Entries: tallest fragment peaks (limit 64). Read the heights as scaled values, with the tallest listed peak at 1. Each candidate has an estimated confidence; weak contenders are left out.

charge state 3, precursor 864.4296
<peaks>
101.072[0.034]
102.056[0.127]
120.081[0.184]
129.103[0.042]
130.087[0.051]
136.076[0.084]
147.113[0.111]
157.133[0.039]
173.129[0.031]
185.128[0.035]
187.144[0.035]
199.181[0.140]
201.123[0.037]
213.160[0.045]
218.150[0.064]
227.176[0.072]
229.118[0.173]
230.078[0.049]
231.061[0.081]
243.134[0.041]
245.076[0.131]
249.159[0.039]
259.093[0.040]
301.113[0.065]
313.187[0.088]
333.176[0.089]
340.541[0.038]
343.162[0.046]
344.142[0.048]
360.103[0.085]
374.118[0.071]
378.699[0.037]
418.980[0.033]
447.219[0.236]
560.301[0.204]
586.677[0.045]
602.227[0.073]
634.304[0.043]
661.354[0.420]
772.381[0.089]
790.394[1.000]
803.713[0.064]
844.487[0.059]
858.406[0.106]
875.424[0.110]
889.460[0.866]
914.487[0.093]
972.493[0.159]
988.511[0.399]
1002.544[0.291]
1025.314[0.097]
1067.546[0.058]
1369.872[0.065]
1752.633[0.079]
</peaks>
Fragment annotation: [(102.06, "immonium E"), (120.08, "immonium F"), (129.10, "y1-H2O"), (130.09, "y1-NH3"), (147.11, "y1"), (199.18, "a2"), (201.12, "y2-NH3"), (213.16, "internal-LV"), (218.15, "y2"), (227.18, "b2"), (229.12, "internal-LD"), (230.08, "internal-ND"), (231.06, "internal-DD"), (243.13, "internal-EL"), (245.08, "internal-DE"), (259.09, "internal-EE"), (301.11, "internal-EGN"), (333.18, "y3"), (343.16, "internal-LND"), (344.14, "internal-LDD"), (360.10, "internal-DDE"), (374.12, "internal-DEE"), (447.22, "y4"), (560.30, "y5"), (661.35, "y6"), (772.38, "y7-H2O"), (790.39, "y7"), (858.41, "b8-NH3"), (875.42, "b8"), (889.46, "y8"), (988.51, "b9"), (1002.54, "y9")]
ID: LLFNSEGNILDDEELVETLNDAK
Confidence: confident
Chemical formula: C112H179N27O43 | Precursor mass error: +0.8 ppm | Explained intensity: 81% | Bond coverage: 12 of 22 | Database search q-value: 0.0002 | Taxon: Drosophila melanogaster

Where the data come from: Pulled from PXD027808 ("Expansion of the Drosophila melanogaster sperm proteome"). The sample was sourced from Drosophila melanogaster. Recorded for this sample: strain: w1118; material: sperm from seminal vesicles; time: 7 days old; medium: cornmeal medium. Peptides were produced with trypsin as the protease. MS/MS acquired on Q Exactive.